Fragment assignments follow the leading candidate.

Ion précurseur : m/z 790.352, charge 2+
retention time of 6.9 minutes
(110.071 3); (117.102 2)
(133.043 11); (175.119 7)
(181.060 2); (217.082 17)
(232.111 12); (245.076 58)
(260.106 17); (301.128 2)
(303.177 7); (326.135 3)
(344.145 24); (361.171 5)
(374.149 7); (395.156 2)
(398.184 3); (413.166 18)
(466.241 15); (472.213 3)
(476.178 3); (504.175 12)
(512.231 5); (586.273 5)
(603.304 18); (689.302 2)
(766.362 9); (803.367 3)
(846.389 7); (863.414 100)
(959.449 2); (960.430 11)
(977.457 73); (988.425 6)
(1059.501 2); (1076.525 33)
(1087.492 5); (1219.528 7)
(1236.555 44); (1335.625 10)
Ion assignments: y1 175.119 | y2 303.177 | y3 466.241 | y4 603.304 | y5 766.362 | y6 863.414 | y7 977.457 | y8 1076.525 | y9 1236.555 | y10 1335.625 | b2 245.076 | b3 344.145 | b4 504.175 | y4-NH3 586.273 | y6-NH3 846.389 | y7-NH3 960.430 | y8-NH3 1059.501 | y9-NH3 1219.528 | b3-H2O 326.135 | a2 217.082 | a4 476.178 | int VC[Carbamidomethyl]-CO 232.111 | int VC[Carbamidomethyl] 260.106 | int YH 301.128 | int C[Carbamidomethyl]VN 374.149 | int PYH 398.184 | int PYHYQ 689.302 | H immonium 110.071 | C(cam) immonium 133.043
Plausible peptides:
* DEVC[Carbamidomethyl]VNPYHYQR 0.99
Molecular formula: C68H98N20O22S; Matched intensity: 91%; Measured neutral mass: 1578.689 Da

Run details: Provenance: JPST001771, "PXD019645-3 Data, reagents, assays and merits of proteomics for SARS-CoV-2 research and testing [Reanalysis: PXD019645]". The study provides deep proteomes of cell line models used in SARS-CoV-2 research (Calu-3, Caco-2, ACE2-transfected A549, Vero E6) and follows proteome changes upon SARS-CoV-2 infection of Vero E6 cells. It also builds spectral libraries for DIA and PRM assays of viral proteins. Sample details: material: cells. For digestion, trypsin was used. Spectra were acquired on Orbitrap Fusion Lumos.